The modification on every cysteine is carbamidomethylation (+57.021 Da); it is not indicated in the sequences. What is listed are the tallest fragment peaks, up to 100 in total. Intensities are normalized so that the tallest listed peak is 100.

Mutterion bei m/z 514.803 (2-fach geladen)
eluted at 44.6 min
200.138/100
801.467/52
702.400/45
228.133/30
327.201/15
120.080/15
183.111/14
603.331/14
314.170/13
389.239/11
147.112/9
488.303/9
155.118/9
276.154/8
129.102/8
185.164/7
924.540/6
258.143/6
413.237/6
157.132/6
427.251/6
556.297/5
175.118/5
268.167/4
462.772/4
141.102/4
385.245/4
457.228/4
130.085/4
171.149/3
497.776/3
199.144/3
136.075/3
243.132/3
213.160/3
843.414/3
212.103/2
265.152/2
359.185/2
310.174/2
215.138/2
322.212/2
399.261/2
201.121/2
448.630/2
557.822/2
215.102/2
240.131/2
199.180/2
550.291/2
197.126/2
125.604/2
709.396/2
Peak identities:
147.112,y1 +K
276.154,y2 +E
389.239,y3 +L
488.303,y4 +V
603.331,y5 +D
702.400,y6 +V
801.467,y7 +V
228.133,b2 +NL
327.201,b3 +V
129.102,y1-H2O
130.085,y1-NH3
258.143,y2-H2O
310.174,b3-NH3
200.138,a2
171.149,internal VV-CO
185.164,internal LV-CO
199.144,internal VV
213.160,internal LV
215.102,internal VD
215.138,internal LE-CO
243.132,internal LE
314.170,internal VVD
413.237,internal VVDV
427.251,internal LVVD
457.228,internal DVLE
Likeliest peptide: NLVVDVLEK
Probability: 99%
Explained intensity: 76% | Protein: Cell division control protein 45 homolog (evl-18, Q7JMR0) | Protein positions: 340-348 | Organism: Caenorhabditis elegans | Measured neutral mass: 1027.591 Da | Residues whose order the peaks leave open: N1-L2

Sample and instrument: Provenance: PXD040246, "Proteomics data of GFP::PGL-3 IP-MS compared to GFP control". The sample was obtained from Caenorhabditis elegans. Recorded for this sample: material: embryos; treatment: heat stress (26 °C); extract: GFP-Trap immunoprecipitation. The peptides result from digestion with trypsin. For these measurements the instrument was Orbitrap Exploris 480 and fragmentation was done by HCD.